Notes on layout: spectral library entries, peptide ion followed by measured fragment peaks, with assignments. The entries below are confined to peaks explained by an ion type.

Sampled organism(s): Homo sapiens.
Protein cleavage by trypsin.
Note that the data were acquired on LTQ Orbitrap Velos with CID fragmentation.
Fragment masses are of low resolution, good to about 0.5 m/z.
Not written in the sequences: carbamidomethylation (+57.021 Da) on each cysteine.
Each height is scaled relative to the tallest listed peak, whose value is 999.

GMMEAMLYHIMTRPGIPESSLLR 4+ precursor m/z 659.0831
401.32 22 y3
575.28 26 y5
612.80 32 y11(2+)
624.08 110 y16(3+)
705.44 188 b12(2+)
729.11 410 y13(2+)
772.20 500 y20(3+)
785.53 28 y14(2+)
815.82 999 y21(3+)
854.12 43 y15(2+)
916.95 64 b16(2+)
935.75 25 y16(2+)
1046.55 51 b9-H2O
1047.58 17 b9-H2O isotope
Est. probability: 0.99

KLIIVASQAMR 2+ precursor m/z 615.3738
224.20 41 b2-H2O
242.15 55 b2
306.18 39 y2
327.30 28 a3
337.26 147 b3-H2O
355.22 173 b3
356.25 20 b3 isotope
377.22 65 y3
440.36 70 a4
450.35 59 b4-H2O
468.34 247 b4
469.48 46 b4 isotope
505.24 87 y4
539.37 85 a5
567.40 291 b5
568.42 73 b5 isotope
575.24 27 y5-NH3
592.32 253 y5
638.43 109 b6
639.49 47 b6 isotope
645.32 20 y6-H2O
663.34 836 y6
664.36 221 y6 isotope
725.60 48 b7
726.58 22 b7 isotope
762.41 999 y7
763.42 297 y7 isotope
853.61 40 b8
875.47 715 y8
876.50 302 y8 isotope
924.63 47 b9
925.64 24 b9 isotope
988.59 619 y9
989.58 291 y9 isotope
1101.67 324 y10
1102.65 171 y10 isotope
Est. probability: 0.99

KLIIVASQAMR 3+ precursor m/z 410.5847
175.13 73 y1
253.22 79 y4(2+)
296.66 506 y5(2+)
306.09 409 y2
319.75 240 b6(2+)
332.18 377 y6(2+)
354.30 198 b7-H2O(2+)
363.04 374 b7(2+)
372.80 238 y7-H2O(2+)
377.17 999 y3
378.22 77 y3 isotope
381.77 118 y7(2+)
418.30 149 b8-H2O(2+)
427.40 122 b8(2+)
429.33 139 y8-H2O(2+)
451.32 96 b4-NH3
462.90 345 b9(2+)
468.34 510 b4
469.27 84 b4 isotope
485.94 91 y9-H2O(2+)
488.25 73 y4-NH3
505.26 441 y4
528.43 64 b10(2+)
542.31 123 y10-H2O(2+)
550.36 74 b5-NH3
567.43 839 b5
568.43 125 b5 isotope
574.30 56 y5-H2O
592.32 389 y5
638.47 538 b6
639.52 75 b6 isotope
663.36 195 y6
725.63 69 b7
744.40 161 y7-H2O
Est. probability: 0.99